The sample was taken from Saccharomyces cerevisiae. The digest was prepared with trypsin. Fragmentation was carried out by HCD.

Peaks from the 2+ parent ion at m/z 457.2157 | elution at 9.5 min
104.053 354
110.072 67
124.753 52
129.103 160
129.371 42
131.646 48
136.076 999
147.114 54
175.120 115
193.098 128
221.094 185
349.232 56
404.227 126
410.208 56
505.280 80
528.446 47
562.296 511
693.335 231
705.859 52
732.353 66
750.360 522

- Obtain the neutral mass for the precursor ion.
  By the relation M = (m/z − 1.00728) × 2, M is 912.417 Da.

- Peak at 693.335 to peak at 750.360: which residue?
  Peak-to-peak difference 57.025; matches glycine (G), residue mass 57.021.

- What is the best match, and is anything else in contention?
  YGMGTAASR, probability 0.99

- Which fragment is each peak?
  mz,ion
104.053,immonium M
136.076,immonium Y
175.120,y1
193.098,a2
221.094,b2
404.227,y4
505.280,y5
562.296,y6
693.335,y7
732.353,y8-H2O
750.360,y8

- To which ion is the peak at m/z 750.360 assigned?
  The ion y8 accounts for m/z 750.360: the last 8 residues (GMGTAASR), charge 1+.

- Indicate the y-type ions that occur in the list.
  y1, y4, y5, y6, y7 and y8.